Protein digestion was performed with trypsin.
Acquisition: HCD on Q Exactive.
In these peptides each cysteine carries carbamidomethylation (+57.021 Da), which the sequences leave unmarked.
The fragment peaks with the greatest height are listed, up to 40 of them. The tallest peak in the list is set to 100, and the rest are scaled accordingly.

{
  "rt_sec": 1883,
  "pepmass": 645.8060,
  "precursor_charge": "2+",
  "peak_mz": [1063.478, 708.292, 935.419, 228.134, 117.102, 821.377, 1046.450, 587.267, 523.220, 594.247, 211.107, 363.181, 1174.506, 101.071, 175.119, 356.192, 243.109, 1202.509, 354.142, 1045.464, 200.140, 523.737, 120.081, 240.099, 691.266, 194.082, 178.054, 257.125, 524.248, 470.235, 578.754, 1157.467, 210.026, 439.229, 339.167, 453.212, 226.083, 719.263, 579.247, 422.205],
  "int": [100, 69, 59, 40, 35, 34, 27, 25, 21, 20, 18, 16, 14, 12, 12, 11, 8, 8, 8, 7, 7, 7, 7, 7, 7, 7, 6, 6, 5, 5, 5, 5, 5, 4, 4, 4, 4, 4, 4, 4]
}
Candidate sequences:
- VQQNINACGMR: 0.99
Mass error: +0.4 ppm
Precursor neutral mass: 1289.597 Da
Residues whose order the peaks leave open: V1-Q2, A7-C8, G9-M10
Ions assigned:
| m/z | ion |
|---|---|
| 175.119 | y1 |
| 363.181 | y3 |
| 594.247 | y5 |
| 708.292 | y6 |
| 821.377 | y7 |
| 935.419 | y8 |
| 1063.478 | y9 |
| 228.134 | b2 |
| 356.192 | b3 |
| 470.235 | b4 |
| 691.266 | y6-NH3 |
| 1046.450 | y9-NH3 |
| 1174.506 | y10-NH3 |
| 211.107 | b2-NH3 |
| 339.167 | b3-NH3 |
| 453.212 | b4-NH3 |
| 200.140 | a2 |
| 243.109 | internal QN |
| 257.125 | internal QQ |
| 101.071 | immonium Q |